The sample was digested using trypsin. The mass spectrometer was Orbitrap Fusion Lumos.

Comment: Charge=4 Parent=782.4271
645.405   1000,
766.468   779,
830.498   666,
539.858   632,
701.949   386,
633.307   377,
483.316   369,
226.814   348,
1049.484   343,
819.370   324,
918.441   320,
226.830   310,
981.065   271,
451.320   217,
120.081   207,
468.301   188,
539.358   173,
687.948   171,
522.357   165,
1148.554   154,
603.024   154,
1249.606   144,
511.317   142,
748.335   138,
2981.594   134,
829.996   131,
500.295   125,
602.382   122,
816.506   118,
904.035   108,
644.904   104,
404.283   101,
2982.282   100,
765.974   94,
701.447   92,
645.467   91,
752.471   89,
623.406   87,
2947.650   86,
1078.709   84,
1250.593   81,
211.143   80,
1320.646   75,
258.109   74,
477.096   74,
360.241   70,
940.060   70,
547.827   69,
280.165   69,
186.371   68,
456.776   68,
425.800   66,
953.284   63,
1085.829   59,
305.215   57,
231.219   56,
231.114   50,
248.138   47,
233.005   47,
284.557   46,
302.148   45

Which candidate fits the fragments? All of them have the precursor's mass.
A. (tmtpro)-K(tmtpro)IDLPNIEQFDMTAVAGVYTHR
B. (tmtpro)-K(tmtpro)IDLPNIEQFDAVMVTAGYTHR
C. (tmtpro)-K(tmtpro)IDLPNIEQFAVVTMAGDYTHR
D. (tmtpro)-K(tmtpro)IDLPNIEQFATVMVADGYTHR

Result: D, (tmtpro)-K(tmtpro)IDLPNIEQFATVMVADGYTHR. Count the b and y ions that match: 10 for A, 11 for B, 14 for C and 17 for D.

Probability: 0.99
Ion assignments:
Imm-F 120.081
int. LP 211.143
int. VM 231.114
int. EQ 258.109
whole tag 305.215
b2^2+ 425.800
b3^2+ 483.316
b4^2+ 539.858
y5 633.307
b6^2+ 645.405
b7^2+ 701.949
y6 748.335
b8^2+ 766.468
y7 819.370
b9^2+ 830.498
b10^2+ 904.035
y8 918.441
b12-H2O^2+ 981.065
y9 1049.484
b4 1078.709
y10 1148.554
y11 1249.606
y12 1320.646